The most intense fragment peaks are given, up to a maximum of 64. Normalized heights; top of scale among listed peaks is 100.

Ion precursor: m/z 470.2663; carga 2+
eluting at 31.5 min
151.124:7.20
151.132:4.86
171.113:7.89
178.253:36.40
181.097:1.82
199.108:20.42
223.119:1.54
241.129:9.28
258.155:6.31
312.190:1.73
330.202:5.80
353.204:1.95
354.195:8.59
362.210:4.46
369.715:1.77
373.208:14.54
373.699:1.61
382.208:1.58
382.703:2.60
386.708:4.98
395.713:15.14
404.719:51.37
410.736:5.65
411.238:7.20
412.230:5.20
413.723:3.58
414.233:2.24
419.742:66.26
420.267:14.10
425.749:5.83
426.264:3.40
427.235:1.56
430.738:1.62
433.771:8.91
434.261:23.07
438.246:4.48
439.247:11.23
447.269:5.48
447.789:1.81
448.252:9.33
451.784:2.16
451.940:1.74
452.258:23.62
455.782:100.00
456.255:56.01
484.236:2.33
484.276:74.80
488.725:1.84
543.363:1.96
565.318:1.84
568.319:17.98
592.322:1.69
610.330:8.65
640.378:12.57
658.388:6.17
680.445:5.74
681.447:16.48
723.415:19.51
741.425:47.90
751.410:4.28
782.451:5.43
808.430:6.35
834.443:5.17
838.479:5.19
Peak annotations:
419.742 → y8^2+
404.719 → b8^2+
741.425 → y7
452.258 → b4
199.108 → b2
723.415 → y7-18
395.713 → b8-18^2+
610.330 → b6
171.113 → a2
808.430 → b8
330.202 → y3
410.736 → y8-18^2+
412.230 → internal-RPTG
838.479 → y8
362.210 → y7-18^2+
181.097 → b2-18
312.190 → y3-18
592.322 → b6-18
Peptide call: TPRPTGTPL (medium) / TPRPTGPTL (very low)
These differ by one swap of neighbours.
Observed mass: 938.518 Da

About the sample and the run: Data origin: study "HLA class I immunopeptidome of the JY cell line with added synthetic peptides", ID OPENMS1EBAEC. This one is from Homo sapiens. Experimental condition: strain: JY cell line. Digestion enzyme: none used. The fragmentation method was CID.